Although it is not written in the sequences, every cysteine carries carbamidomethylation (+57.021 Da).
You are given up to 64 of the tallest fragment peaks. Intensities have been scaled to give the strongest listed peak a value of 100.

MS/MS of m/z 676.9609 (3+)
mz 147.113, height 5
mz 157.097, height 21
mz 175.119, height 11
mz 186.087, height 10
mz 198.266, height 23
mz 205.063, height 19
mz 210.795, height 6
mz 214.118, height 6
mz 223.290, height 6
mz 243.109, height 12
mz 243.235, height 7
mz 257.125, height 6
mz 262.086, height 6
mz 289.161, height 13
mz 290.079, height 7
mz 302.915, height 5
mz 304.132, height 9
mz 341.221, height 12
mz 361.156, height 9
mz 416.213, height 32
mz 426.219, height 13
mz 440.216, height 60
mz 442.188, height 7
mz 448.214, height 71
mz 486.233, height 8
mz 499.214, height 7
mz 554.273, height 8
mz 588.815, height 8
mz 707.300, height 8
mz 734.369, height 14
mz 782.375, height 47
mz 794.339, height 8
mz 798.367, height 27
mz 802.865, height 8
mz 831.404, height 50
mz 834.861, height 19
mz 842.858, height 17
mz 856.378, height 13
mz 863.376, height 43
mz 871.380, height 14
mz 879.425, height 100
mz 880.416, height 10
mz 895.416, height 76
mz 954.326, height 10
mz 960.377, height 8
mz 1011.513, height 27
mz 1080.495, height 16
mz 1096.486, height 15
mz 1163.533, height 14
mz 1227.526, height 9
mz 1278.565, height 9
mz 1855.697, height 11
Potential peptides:
1) VGM[+15.9949]GPSAADM[+15.9949]GGSPPMQHNR (confidence 65%)
2) VGM[+15.9949]GPSAADMGGSPPM[+15.9949]QHNR (confidence 35%)
From protein: Chitin biosynthesis protein CHS5 (SMACR_05204, A0A8S8ZQU9); Neutral mass: 2027.861 Da
Fragment assignments, taking the likeliest candidate:
879.43 y7
440.22 y7²⁺
782.38 y6
863.38 y17²⁺
157.10 b2
834.86 y16²⁺
1080.50 y10
1163.53 y11-CH4SO
289.16 y2
426.22 y3
175.12 y1
304.13 b3
1227.53 y11
361.16 b4
1278.57 y12-CH4SO
554.27 y4
707.30 y13²⁺
802.87 y16-CH4SO²⁺
262.09 int(GM[+15.9949]G)

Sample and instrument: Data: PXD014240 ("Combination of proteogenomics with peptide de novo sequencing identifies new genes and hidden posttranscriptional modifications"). In terms of species, the sample is from Sordaria macrospora. Experimental condition: strain: R19027 (wild type); genotype: wild type; genome: PRJNA391581; material: mycelium; time: 7 days; medium: BMM liquid medium; method: trypsin digestion, pH 8. The proteins had been digested by trypsin.